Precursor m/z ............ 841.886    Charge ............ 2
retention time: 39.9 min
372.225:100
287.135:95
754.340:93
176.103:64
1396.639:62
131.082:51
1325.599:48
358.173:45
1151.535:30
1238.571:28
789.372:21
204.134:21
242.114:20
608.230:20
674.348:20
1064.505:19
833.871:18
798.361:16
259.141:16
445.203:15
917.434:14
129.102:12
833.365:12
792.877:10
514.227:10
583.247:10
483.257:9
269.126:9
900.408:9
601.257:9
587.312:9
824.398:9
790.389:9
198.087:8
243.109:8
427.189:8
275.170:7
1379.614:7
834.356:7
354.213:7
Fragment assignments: 204.134: y(2), 275.170: y(3), 372.225: y(4), 587.312: y(6), 674.348: y(7), 789.372: y(8), 917.434: y(9), 1064.505: y(10), 1151.535: y(11), 1238.571: y(12), 1325.599: y(13), 1396.639: y(14), 287.135: b(2), 358.173: b(3), 445.203: b(4), 129.102: y(1)-18, 354.213: y(4)-18, 483.257: y(5)-17, 900.408: y(9)-17, 1379.614: y(14)-17, 754.340: y(15)-17^2, 269.126: b(2)-18, 427.189: b(4)-18, 514.227: b(5)-18, 601.257: b(6)-18, 131.082: a(1), 259.141: a(2), 833.365: precursor-17^2, 833.871: precursor-17^2 iso1
What it could be:
- (+57.02)-TQASSSFQDSSQPAGK	0.65

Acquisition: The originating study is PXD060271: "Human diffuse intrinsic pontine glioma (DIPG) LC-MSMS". The sample analysed here came from Homo sapiens. Protein digestion was performed with trypsin. Fragmentation was carried out by HCD, with Q Exactive HF as the instrument.